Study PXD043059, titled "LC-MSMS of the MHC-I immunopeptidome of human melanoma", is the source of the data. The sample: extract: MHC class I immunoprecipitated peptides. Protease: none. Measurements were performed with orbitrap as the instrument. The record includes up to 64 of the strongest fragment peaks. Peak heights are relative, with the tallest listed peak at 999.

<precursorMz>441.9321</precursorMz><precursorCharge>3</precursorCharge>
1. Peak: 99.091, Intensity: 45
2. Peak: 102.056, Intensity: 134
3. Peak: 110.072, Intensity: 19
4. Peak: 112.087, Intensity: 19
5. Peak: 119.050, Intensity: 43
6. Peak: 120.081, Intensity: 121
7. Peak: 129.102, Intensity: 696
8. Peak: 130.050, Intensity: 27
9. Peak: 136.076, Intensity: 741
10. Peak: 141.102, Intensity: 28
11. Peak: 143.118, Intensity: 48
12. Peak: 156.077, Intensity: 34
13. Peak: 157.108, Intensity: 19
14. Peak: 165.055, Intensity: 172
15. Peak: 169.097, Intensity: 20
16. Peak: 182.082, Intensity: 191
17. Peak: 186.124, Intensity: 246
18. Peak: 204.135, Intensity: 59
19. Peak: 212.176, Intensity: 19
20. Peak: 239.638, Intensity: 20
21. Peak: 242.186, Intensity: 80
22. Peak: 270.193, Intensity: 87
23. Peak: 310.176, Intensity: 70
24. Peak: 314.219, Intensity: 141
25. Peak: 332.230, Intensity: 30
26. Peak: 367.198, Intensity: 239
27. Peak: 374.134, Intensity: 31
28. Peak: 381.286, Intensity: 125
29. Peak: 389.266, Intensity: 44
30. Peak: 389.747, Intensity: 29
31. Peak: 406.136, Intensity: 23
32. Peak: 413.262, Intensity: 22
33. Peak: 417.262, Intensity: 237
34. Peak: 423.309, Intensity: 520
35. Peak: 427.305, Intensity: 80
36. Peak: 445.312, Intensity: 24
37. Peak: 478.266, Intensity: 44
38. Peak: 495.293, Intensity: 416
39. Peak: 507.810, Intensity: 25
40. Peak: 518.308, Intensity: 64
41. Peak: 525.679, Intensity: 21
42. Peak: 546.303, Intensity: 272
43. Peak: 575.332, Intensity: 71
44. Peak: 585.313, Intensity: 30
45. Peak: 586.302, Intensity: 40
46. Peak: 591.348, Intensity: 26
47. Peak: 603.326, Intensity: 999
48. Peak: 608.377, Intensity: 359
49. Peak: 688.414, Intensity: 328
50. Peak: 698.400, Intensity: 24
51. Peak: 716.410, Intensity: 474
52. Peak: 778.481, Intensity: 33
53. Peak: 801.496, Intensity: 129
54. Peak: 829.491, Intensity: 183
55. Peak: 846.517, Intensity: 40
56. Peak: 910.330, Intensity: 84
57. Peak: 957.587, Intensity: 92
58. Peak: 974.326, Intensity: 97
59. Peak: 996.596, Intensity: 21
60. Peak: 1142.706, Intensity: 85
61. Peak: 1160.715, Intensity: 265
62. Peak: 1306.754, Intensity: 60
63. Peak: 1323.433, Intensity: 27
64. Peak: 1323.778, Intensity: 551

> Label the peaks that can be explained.
- y1, 182.082
- y2, 310.176
- y3, 367.198
- y4, 495.293
- y5, 608.377
- y7, 778.481
- y7 2+, 389.747
- b2, 270.193
- b3, 417.262
- b4, 546.303
- b5, 603.326
- b6, 716.410
- b7, 829.491
- b8, 957.587
- b9 2+, 507.810
- b10, 1142.706
- y4-NH3, 478.266
- y4-NH3 2+, 239.638
- y5-NH3, 591.348
- y10-H2O 2+, 575.332
- b5-H2O, 585.313
- b5-NH3, 586.302
- b6-H2O, 698.400
- b9-H2O, 996.596
- a3, 389.266
- a4, 518.308
- a6, 688.414
- a7, 801.496
- parent, 1323.778
- internal-KG, 186.124
- internal-IK, 242.186
- internal-KGK, 314.219
- internal-IKGK, 427.305
- imm E, 102.056
- imm R-NH3, 112.087
- imm F, 120.081
- imm Y, 136.076

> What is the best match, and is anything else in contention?
RLFEGIIKGKY 99%

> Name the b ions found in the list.
b2, b3, b4, b5, b6, b7, b8, b9 and b10.

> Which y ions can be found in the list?
y1, y2, y3, y4, y5 and y7.

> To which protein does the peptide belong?
Peripheral plasma membrane protein CASK (CASK, O14936), residues 225 to 235.